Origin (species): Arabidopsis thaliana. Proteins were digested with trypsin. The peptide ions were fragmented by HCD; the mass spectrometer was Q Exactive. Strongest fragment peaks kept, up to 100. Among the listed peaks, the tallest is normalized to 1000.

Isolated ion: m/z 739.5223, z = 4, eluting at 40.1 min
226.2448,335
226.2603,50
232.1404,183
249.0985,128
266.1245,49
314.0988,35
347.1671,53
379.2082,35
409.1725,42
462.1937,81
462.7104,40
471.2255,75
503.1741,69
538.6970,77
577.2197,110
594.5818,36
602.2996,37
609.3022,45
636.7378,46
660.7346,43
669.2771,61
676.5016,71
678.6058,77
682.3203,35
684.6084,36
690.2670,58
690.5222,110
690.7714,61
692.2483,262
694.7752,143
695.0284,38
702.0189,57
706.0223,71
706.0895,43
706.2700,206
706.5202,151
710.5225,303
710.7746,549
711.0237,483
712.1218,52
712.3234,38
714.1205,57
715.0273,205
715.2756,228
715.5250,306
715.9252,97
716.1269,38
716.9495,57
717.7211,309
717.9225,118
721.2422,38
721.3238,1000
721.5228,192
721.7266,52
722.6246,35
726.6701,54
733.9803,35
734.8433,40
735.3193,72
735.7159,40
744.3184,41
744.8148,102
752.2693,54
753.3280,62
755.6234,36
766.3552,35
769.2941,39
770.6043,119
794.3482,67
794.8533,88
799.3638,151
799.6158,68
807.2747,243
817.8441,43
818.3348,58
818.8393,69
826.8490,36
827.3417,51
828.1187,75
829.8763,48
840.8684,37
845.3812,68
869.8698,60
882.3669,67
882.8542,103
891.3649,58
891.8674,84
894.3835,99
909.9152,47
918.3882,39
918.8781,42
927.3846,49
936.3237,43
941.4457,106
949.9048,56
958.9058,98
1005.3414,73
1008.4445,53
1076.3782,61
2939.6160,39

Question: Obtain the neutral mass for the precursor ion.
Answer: The value is 2954.060 Da, the product of (m/z − 1.00728) and 4.

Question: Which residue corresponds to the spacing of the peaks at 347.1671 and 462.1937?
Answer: The two peaks differ by 115.0266; this matches aspartate (D), residue mass 115.0269.

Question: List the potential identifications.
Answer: QHIDC(+57.02)DLSVHGNEM(+15.99)EAS(+79.97)EDDDDDGR [99%]

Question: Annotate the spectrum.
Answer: 232.1404 (y(2)); 347.1671 (y(3)); 462.1937 (y(4)); 577.2197 (y(5)); 692.2483 (y(6)); 807.2747 (y(7)); 936.3237 (y(8)); 266.1245 (b(2)); 379.2082 (b(3)); 769.2941 (b(6)); 753.3280 (b(13)^2); 826.8490 (b(14)^2); 891.3649 (b(15)^2); 594.5818 (b(15)^3); 1005.3414 (y(9)-H3PO4); 503.1741 (y(9)-H3PO4^2); 1076.3782 (y(10)-H3PO4); 538.6970 (y(10)-H3PO4^2); 249.0985 (b(2)-NH3); 752.2693 (b(6)-NH3); 744.3184 (b(13)-H2O^2); 744.8148 (b(13)-NH3^2); 817.8441 (b(14)-H2O^2); 818.3348 (b(14)-NH3^2); 882.8542 (b(15)-NH3^2); 715.0273 (prec-H3PO4^4); 715.2756 (prec-H3PO4^4 iso1); 715.5250 (prec-H3PO4^4 iso2); 818.8393 (b(14)-NH3^2 iso1); 891.8674 (b(15)^2 iso1)

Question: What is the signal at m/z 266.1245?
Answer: Peak at m/z 266.1245, assigned b(2): the first 2 residues (QH), charge 1+.